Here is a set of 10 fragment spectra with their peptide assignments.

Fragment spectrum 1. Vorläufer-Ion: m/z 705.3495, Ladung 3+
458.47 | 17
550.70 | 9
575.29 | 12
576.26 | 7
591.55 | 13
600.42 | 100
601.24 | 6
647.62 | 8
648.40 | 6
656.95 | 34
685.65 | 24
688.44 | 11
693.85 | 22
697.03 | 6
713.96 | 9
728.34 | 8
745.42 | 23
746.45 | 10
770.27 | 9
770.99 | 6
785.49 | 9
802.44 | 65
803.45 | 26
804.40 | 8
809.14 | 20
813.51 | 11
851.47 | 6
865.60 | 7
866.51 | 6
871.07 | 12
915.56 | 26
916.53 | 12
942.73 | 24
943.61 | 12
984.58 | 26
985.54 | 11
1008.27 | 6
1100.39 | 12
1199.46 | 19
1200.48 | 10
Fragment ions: 575.29 is y5, 688.44 is y6, 745.42 is y7, 802.44 is y8, 915.56 is y9, 458.47 is y9^2, 693.85 is y13^2, 728.34 is b6, 1100.39 is b9, 550.70 is b9^2, 1199.46 is b10, 600.42 is b10^2, 656.95 is b11^2, 713.96 is b13^2, 770.27 is b14^2, 871.07 is b16^2, 785.49 is y8-NH3, 813.51 is y15-H2O^2, 984.58 is b18^2 or y18-H2O^2, 746.45 is y7 isotope, 803.45 is y8 isotope, 916.53 is y9 isotope, 1200.48 is b10 isotope
Suggested sequence: QDNIEQEENVLGGLNSNLK (probable, 90%)
Modified residues: none | Theoretical neutral mass: 2113.0287 Da | Error: -1.0 ppm | Order taken from the database: Q1-Q6, E7-N9, N15-S16, N17-K19

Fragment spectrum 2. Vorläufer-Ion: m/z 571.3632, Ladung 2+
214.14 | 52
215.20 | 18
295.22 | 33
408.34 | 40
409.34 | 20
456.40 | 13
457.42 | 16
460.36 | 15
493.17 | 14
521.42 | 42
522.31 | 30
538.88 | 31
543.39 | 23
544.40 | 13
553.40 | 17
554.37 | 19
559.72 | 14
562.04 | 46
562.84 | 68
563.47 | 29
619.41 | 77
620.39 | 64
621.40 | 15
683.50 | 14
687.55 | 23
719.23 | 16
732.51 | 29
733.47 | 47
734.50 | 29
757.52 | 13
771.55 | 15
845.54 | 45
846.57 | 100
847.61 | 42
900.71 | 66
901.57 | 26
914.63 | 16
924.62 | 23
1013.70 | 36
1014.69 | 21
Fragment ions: 543.39 is y5, 771.55 is y7, 900.71 is y8, 1013.70 is y9, 924.62 is b8, 214.14 is a2, 456.40 is a4, 562.84 is p-H2O^2, 901.57 is y8 isotope, 1014.69 is y9 isotope
Suggested sequence: KIELDVLIAK (confident, 99%)
Modified residues: none | Theoretical neutral mass: 1140.7118 Da | Error: +0.0 ppm | Order taken from the database: L4-D5, V6-I8, A9-K10

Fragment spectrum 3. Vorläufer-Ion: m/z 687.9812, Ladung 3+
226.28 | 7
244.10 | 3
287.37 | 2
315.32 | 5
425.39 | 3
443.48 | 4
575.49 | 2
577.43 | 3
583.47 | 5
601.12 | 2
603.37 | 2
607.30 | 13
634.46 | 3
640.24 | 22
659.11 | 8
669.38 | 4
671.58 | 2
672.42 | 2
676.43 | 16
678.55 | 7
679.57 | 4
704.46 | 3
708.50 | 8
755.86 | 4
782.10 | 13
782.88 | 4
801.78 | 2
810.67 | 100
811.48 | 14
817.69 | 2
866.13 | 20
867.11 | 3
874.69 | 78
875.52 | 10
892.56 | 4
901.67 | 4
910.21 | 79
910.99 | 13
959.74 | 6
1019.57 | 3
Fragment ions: 672.42 is y6, 659.11 is y12^2, 708.50 is y13^2, 782.10 is y14^2, 810.67 is y15^2, 874.69 is y16^2, 583.47 is y16^3, 910.21 is y17^2, 607.30 is y17^3, 959.74 is y18^2, 640.24 is y18^3, 244.10 is b3, 315.32 is b4
Suggested sequence: GSVAQGFVMNGENVEDHSGK (probable, 90%)
Modified residues: none | Theoretical neutral mass: 2060.9222 Da | Error: -0.2 ppm | Order taken from the database: G1-S2, M9-V14, E15-K20

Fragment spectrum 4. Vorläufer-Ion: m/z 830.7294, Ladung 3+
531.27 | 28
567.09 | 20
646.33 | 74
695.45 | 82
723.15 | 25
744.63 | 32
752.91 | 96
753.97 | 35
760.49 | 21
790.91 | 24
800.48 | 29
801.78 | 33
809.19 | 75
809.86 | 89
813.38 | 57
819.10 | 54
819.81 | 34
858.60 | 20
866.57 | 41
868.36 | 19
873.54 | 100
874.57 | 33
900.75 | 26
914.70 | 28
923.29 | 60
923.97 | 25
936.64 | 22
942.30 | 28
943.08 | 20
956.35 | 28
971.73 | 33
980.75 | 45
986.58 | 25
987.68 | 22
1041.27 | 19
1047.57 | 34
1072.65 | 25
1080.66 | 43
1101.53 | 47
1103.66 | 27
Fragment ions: 531.27 is y5, 646.33 is y6, 873.54 is y8, 986.58 is y9, 1101.53 is y10, 723.15 is y13^2, 695.45 is b12^2, 752.91 is b13^2, 809.19 is b14^2, 866.57 is b15^2, 923.29 is b16^2, 980.75 is b17^2, 1080.66 is b19^2, 800.48 is b14-H2O^2, 874.57 is y8 isotope
Suggested sequence: M[+15.9949]PPDHTFGFSQQDINLDSIGVR (probable, 90%)
Modified residues: oxidation on M1 | Theoretical neutral mass: 2489.1645 Da | Error: +0.7 ppm | Order taken from the database: M1-F9, S10-Q12, S18-I19, G20-R22

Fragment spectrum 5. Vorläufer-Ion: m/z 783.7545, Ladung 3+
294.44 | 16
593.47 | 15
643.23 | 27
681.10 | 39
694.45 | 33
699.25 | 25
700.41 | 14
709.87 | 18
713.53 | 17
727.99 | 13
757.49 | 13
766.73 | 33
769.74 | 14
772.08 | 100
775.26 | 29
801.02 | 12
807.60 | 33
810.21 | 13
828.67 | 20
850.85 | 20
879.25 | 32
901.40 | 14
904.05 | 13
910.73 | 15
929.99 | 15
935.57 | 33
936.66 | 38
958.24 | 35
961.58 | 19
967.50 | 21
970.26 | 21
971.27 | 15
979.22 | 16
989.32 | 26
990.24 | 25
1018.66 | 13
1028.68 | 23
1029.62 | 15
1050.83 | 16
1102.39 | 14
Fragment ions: 294.44 is y2, 593.47 is y5, 694.45 is y6, 807.60 is y7, 935.57 is y8, 681.10 is y13^2, 766.73 is y15^2, 810.21 is y16^2, 967.50 is y20^2, 989.32 is b11, 772.08 is b17^2, 828.67 is b18^2, 879.25 is b19^2, 979.22 is b21^2, 1028.68 is b22^2, 1102.39 is b23^2, 757.49 is y15-H2O^2, 801.02 is y16-H2O^2, 958.24 is y20-H2O^2, 713.53 is b8-H2O, 970.26 is b21-H2O^2
Suggested sequence: TMALGGTVSGNPGTGLQITSIVFK (probable, 90%)
Modified residues: none | Theoretical neutral mass: 2348.2410 Da | Error: +0.3 ppm | Order taken from the database: T1-L4, G5-V8, G10-N11, P12-L16, S20-I21

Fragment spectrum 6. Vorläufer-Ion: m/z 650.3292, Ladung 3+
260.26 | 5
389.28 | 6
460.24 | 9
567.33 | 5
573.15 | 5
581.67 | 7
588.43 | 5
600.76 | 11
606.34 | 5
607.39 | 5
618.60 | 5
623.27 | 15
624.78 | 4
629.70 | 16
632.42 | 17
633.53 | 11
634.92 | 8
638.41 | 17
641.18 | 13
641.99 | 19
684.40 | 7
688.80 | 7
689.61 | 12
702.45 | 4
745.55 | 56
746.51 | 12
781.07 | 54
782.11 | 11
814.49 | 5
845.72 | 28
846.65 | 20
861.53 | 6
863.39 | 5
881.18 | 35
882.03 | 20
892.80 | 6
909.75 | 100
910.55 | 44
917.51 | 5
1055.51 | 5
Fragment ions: 567.33 is y9^2, 624.78 is y10^2, 688.80 is y11^2, 745.55 is y12^2, 845.72 is y14^2, 881.18 is y15^2, 909.75 is y16^2, 260.26 is b3, 460.24 is b5, 573.15 is b6, 600.76 is y16-H2O^3, 684.40 is b7-NH3, 781.07 is y13^2 or b14^2
Suggested sequence: MGAEAIQDVLKEM[+15.9949]QLEK (confident, 99%)
Modified residues: oxidation on M13 | Theoretical neutral mass: 1947.9645 Da | Error: +0.6 ppm | Order taken from the database: E4-A5, V9-K17

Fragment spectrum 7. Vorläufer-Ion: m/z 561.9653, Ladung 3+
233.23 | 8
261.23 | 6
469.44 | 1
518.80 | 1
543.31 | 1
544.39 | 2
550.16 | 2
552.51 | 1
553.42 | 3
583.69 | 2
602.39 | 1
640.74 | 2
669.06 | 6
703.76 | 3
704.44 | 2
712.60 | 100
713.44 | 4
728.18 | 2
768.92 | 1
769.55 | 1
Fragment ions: 583.69 is y12^2, 712.60 is y15^2, 261.23 is b2, 233.23 is a2
Suggested sequence: FISGNGGAQHIVGDALK (confident, 99%)
Modified residues: none | Theoretical neutral mass: 1682.8740 Da | Error: +0.0 ppm | Order taken from the database: F1-I2, S3-N5, G6-K17

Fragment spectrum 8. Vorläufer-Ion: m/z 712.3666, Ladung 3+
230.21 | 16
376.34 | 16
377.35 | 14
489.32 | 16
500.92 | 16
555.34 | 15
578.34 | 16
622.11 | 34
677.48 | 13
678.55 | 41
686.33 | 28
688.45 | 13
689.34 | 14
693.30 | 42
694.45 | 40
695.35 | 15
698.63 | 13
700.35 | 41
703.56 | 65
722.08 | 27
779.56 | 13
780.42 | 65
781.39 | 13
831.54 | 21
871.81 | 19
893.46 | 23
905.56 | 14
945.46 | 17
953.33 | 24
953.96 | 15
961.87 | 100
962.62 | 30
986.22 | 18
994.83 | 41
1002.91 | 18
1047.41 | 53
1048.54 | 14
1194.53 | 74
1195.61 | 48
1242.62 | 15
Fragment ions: 578.34 is y5, 693.30 is y6, 780.42 is y7, 893.46 is y8, 961.87 is y18^2, 500.92 is b10^2, 1242.62 is b12, 622.11 is b12^2, 678.55 is b13^2, 722.08 is b14^2, 779.56 is b15^2, 871.81 is b17^2, 945.46 is b18^2, 994.83 is b19^2, 376.34 is y3-NH3, 986.22 is b19-H2O^2, 781.39 is y7 isotope
Suggested sequence: VIGDTGDKVDIELSDNAFVK (probable, 90%)
Modified residues: none | Theoretical neutral mass: 2134.0794 Da | Error: -0.7 ppm | Order taken from the database: V1-I2, G3-D10, I11-E12, N16-A17

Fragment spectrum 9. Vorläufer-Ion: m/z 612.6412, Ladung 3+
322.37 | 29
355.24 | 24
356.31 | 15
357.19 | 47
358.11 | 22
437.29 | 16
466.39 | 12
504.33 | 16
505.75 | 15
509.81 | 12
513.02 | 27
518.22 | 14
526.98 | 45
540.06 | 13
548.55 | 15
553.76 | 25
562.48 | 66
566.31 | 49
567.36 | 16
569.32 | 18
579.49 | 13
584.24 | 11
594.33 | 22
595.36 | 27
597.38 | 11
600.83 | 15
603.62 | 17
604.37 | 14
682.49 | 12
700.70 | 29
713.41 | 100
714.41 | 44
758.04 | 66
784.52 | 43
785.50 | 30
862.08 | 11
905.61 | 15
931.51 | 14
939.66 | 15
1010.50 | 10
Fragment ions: 322.37 is y2, 437.29 is y3, 566.31 is y4, 713.41 is y5, 357.19 is y5^2, 784.52 is y6, 931.51 is y7, 466.39 is y7^2, 862.08 is y14^2, 905.61 is b8, 526.98 is b9^2, 562.48 is b10^2, 700.70 is b12^2, 758.04 is b13^2, 567.36 is y4 isotope, 714.41 is y5 isotope
Suggested sequence: LGILHQDQFAFEDFR (confident, 99%)
Modified residues: none | Theoretical neutral mass: 1834.9002 Da | Error: +0.8 ppm | Order taken from the database: G2-Q8, F14-R15

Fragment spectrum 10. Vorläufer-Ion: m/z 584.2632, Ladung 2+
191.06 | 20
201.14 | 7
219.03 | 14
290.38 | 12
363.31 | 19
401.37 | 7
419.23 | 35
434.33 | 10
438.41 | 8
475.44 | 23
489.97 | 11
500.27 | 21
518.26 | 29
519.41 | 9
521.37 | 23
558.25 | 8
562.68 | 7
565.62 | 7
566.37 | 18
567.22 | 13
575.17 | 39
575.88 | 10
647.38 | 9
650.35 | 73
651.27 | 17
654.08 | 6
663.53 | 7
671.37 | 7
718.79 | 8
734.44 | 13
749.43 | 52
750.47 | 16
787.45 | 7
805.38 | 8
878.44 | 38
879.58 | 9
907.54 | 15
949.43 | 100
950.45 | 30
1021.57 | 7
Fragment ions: 363.31 is y3, 434.33 is y4, 521.37 is y5, 650.35 is y6, 749.43 is y7, 878.44 is y8, 949.43 is y9, 475.44 is y9^2, 219.03 is b2, 290.38 is b3, 419.23 is b4, 518.26 is b5, 647.38 is b6, 734.44 is b7, 805.38 is b8, 1021.57 is b10, 201.14 is b2-H2O, 401.37 is b4-H2O, 500.27 is b5-H2O, 787.45 is b8-H2O, 191.06 is a2, 575.17 is p-H2O^2, 519.41 is b5 isotope, 651.27 is y6 isotope, 750.47 is y7 isotope, 879.58 is y8 isotope, 950.45 is y9 isotope
Suggested sequence: SMAEVESASEK (confident, 99%)
Modified residues: none | Theoretical neutral mass: 1166.5125 Da | Error: -0.6 ppm | Order taken from the database: S1-M2, S9-E10

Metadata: Organisms in this study: Bathymodiolus thermophilus and Bathymodiolus azoricus. The sample: material: gill tissue. Protein cleavage by trypsin. Fragment tolerance: 0.5 m/z.